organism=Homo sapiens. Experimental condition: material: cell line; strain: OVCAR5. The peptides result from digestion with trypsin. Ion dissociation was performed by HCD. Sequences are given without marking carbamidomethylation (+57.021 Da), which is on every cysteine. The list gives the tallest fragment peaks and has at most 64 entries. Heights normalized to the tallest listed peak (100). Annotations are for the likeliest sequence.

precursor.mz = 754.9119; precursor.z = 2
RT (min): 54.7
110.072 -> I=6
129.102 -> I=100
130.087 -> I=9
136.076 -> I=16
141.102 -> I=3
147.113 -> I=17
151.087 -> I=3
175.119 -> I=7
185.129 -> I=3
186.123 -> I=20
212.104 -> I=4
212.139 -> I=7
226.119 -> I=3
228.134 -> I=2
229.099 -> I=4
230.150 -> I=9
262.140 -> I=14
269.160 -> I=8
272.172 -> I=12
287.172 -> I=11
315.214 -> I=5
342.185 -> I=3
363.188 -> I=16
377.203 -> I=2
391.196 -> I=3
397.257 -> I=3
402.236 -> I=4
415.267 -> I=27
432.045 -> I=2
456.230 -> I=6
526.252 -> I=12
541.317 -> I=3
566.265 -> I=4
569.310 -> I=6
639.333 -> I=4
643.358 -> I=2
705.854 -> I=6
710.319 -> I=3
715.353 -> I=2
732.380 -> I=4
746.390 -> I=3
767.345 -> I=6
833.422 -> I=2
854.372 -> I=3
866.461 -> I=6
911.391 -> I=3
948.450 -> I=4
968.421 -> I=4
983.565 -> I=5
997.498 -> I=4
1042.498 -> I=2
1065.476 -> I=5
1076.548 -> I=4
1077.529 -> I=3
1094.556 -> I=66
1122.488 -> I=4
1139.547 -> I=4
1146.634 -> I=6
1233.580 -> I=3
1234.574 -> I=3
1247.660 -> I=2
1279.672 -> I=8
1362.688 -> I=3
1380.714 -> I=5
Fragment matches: 147.113 [y1]; 262.140 [y2]; 363.188 [y3]; 526.252 [y4]; 639.333 [y5]; 866.461 [y7]; 997.498 [y8]; 1094.556 [y9]; 1279.672 [y11]; 1380.714 [y12]; 230.150 [b2]; 287.172 [b3]; 415.267 [b4]; 643.358 [b6]; 983.565 [b9]; 1146.634 [b10]; 129.102 [y1-H2O]; 130.087 [y1-NH3]; 1076.548 [y9-H2O]; 1077.529 [y9-NH3]; 212.139 [b2-H2O]; 269.160 [b3-H2O]; 397.257 [b4-H2O]; 746.390 [precursor-NH3^2]; 186.123 [int GK]; 228.134 [int IN]; 229.099 [int PM]; 342.185 [int PMI]; 391.196 [int NLY]; 456.230 [int PMIN]; 569.310 [int PMINL]; 136.076 [imm. Y]
ID: KTGKPMINLYTDK
How sure: 99%
Modifications: none
Precursor error: +1.6 ppm
Protein: TATA-binding protein-associated factor 2N (TAF15, Q92804)
Protein's organism: Homo sapiens
Precursor neutral mass: 1507.809 Da